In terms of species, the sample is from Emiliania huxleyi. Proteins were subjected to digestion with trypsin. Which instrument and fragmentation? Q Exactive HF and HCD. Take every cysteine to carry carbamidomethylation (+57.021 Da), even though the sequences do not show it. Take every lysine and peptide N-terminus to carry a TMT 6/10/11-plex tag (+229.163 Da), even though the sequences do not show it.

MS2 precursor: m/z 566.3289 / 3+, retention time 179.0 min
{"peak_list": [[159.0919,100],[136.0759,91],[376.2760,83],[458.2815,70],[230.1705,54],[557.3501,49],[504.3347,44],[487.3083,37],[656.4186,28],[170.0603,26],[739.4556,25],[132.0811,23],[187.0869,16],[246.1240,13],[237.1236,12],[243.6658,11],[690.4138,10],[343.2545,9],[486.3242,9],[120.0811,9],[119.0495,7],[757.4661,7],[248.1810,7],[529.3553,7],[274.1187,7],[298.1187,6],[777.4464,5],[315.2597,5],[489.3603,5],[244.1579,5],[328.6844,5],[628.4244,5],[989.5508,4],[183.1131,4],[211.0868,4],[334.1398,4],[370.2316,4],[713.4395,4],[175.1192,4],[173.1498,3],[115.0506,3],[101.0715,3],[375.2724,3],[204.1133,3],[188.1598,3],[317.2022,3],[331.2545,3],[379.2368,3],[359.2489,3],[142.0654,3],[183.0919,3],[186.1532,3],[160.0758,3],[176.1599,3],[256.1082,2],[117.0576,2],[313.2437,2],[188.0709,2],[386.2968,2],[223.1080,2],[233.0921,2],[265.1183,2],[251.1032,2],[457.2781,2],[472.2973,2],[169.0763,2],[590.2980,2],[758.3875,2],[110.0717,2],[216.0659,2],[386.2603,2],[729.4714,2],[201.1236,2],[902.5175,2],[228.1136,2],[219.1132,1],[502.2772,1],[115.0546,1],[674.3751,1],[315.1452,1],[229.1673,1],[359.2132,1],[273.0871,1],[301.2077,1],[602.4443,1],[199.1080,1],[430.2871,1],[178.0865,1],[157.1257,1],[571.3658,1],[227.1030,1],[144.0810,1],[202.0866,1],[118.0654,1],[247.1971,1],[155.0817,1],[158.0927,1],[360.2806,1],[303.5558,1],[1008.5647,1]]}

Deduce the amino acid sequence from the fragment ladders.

Neutral precursor mass: 1695.965 Da, from m/z 566.3289 at charge 3+.

The y-ion series, read from the C-terminus, with a start of 19.018 (water plus a proton):
y1 376.2760: +357.2582 = K(+229.16)
y2 504.3347: +128.0587 = Q
y3 690.4138: +186.0791 = W
y4 777.4464: +87.0326 = S
Going from the last y ion to the whole peptide (MH+): 919.53 = a gap (residues unknown)

b ions read from the N-terminal end; the starting point is a proton (1.007):
b1 343.2545: +342.2472 = L/I with the terminal +229.16
b2 458.2815: +115.0270 = D
b3 557.3501: +99.0686 = V
b4 656.4186: +99.0685 = V
b5 757.4661: +101.0475 = T

Given the precursor mass, the b ion at 757.4661 and the y ion at 777.4464 break bonds that are 163.07 apart: Y

So the match is LDVVTYSWQK, and its mass works out to 1695.960 Da. The masses do not tell L from I, so that choice is not read from the ladders.

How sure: 0.99
Fragment ions: 159.0919 [imm(W)]; 136.0759 [imm(Y)]; 376.2760 [y1]; 458.2815 [b2]; 230.1705 [tag ion]; 557.3501 [b3]; 504.3347 [y2]; 487.3083 [y2-NH3]; 656.4186 [b4]; 739.4556 [b5-H2O]; 246.1240 [int. SW-CO]; 237.1236 [int. TY-CO]; 690.4138 [y3]; 343.2545 [b1]; 486.3242 [y2-H2O]; 757.4661 [b5]; 529.3553 [a3]; 274.1187 [int. SW]; 777.4464 [y4]; 315.2597 [a1]; 244.1579 [y2-NH3(2+)]; 628.4244 [a4]; 989.5508 [b7-H2O]; 183.1131 [int. VT-H2O]; 101.0715 [imm(Q)]; 359.2489 [y1-NH3]; 256.1082 [int. SW-H2O]; 223.1080 [int. YS-CO]; 233.0921 [int. YS-H2O]; 265.1183 [int. TY]; 251.1032 [int. YS]; 729.4714 [a5]; 201.1236 [int. VT]; 902.5175 [b6-H2O]; 315.1452 [int. WQ]; 430.2871 [a2]